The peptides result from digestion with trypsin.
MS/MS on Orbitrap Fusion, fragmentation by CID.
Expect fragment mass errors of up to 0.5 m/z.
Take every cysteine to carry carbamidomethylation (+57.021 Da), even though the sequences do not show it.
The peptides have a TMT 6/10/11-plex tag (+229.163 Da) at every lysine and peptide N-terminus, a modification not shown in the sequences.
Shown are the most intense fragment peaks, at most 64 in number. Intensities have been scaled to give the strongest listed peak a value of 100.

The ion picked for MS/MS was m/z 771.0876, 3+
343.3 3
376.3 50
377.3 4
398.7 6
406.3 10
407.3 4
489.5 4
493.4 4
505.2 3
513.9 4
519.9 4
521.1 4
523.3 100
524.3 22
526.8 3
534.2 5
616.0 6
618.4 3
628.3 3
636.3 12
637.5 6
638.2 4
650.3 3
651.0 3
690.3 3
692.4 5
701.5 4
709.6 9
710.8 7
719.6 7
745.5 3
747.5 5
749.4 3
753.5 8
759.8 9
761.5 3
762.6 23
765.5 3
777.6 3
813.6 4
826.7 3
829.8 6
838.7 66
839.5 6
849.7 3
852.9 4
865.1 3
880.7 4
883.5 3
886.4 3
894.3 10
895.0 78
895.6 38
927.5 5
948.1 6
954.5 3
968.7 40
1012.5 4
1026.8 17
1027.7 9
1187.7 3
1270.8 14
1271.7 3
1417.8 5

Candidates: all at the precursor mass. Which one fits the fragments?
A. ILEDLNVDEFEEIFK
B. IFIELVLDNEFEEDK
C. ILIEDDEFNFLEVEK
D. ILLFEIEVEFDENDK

A, peptide ILEDLNVDEFEEIFK.

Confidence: 99%
Peak annotations:
- 343.3: b1
- 376.3: y1
- 377.3: y1 13C
- 513.9: b7(2+)
- 523.3: y2
- 524.3: y2 13C
- 618.4: y3-H2O
- 636.3: y3
- 637.5: y3 13C
- 709.6: b10(2+)
- 747.5: y4-H2O
- 765.5: y4
- 813.6: b5
- 838.7: b12(2+)
- 894.3: y5
- 895.0: b13(2+)
- 927.5: b6
- 968.7: b14(2+)
- 1026.8: b7
- 1027.7: b7 13C
- 1270.8: b9
- 1271.7: b9 13C
- 1417.8: b10